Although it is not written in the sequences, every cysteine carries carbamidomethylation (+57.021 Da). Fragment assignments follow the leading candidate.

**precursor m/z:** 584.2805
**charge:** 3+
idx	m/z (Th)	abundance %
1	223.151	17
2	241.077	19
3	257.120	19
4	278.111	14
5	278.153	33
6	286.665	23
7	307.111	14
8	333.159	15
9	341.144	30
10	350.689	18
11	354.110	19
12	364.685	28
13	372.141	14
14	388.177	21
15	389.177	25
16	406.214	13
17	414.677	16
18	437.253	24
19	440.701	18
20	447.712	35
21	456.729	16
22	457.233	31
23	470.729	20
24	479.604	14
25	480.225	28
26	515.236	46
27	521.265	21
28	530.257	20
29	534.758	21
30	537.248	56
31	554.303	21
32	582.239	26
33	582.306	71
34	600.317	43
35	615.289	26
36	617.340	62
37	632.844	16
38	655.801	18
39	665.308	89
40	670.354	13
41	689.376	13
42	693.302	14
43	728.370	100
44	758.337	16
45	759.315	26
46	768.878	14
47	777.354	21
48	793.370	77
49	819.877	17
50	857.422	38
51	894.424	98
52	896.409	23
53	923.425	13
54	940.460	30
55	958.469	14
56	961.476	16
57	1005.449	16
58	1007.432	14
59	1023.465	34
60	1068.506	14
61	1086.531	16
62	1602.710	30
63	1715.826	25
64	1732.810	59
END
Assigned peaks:
mz,ion
278.153,y(2)+ +MK
406.214,y(3)+ +Q
537.248,y(4)+ +M
665.308,y(5)+ +Q
333.159,y(5)++
793.370,y(6)+ +Q
894.424,y(7)+ +T
447.712,y(7)++
1023.465,y(8)+ +E
437.253,b(4)+
600.317,b(5)+ +Y
728.370,b(6)+ +Q
364.685,b(6)++
857.422,b(7)+ +E
958.469,b(8)+ +T
1086.531,b(9)+ +Q
1005.449,y(8)-H2O+
582.306,b(5)-H2O+
940.460,b(8)-H2O+
470.729,b(8)-H2O++
1068.506,b(9)-H2O+
534.758,b(9)-H2O++
223.151,a(2)+
First choice: IHVSYQETQQMQMK
Confidence: confident, 99%
Modified residues: none | Molecular formula: C74H119N21O24S2 | Monoisotopic mass: 1749.8178 Da | Taxon: Homo sapiens | Order not shown by the fragments: I1-S4, M13-K14

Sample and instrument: Organism(s): Homo sapiens. Proteolysis: trypsin. Acquisition instrument: timsTOF Pro. Fragments with a clear isotope pattern were recalculated as singly charged ions.